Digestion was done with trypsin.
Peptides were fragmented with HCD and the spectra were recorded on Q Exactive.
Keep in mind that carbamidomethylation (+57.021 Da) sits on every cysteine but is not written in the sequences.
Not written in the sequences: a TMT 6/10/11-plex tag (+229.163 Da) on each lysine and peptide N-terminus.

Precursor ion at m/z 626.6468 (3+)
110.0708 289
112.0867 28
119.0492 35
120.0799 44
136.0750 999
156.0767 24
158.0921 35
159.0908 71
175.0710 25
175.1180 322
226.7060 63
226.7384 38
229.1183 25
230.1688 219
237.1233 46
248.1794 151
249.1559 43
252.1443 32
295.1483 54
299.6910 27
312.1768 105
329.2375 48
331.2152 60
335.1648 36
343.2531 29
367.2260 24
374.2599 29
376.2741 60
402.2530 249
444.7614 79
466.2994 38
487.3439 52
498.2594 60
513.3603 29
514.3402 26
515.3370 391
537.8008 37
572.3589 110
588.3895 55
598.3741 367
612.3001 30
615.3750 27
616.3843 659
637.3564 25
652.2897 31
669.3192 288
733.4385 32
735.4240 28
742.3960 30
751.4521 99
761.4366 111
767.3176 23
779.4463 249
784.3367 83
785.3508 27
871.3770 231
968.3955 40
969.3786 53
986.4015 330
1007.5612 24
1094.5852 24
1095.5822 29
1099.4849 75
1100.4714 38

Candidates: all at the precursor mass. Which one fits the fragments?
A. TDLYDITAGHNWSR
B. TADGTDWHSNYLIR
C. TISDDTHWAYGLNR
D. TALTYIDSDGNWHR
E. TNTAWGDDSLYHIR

Best fit: D
Looking at matched b and y ions, we get 2 for A, 3 for B, 3 for C, 17 for D and 2 for E.

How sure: very high, 99%
Annotated peaks: 110.0708 Imm-H | 112.0867 Imm-R-NH3 | 136.0750 Imm-Y | 158.0921 y1-NH3 | 159.0908 Imm-W | 175.1180 y1 | 229.1183 int. ID | 230.1688 whole tag | 295.1483 y2-NH3 | 312.1768 y2 | 331.2152 b1 | 335.1648 y5(2+) | 374.2599 a2 | 402.2530 b2 | 487.3439 a3 | 498.2594 y3 | 515.3370 b3 | 588.3895 a4 | 598.3741 b4-H2O | 612.3001 y4 | 616.3843 b4 | 652.2897 y5-NH3 | 669.3192 y5 | 751.4521 a5 | 761.4366 b5-H2O | 767.3176 y6-NH3 | 779.4463 b5 | 784.3367 y6 | 785.3508 y6 13C | 871.3770 y7 | 968.3955 y8-H2O | 969.3786 y8-NH3 | 986.4015 y8 | 1007.5612 b7 | 1094.5852 b8 | 1095.5822 b8 13C | 1099.4849 y9 | 1100.4714 y9 13C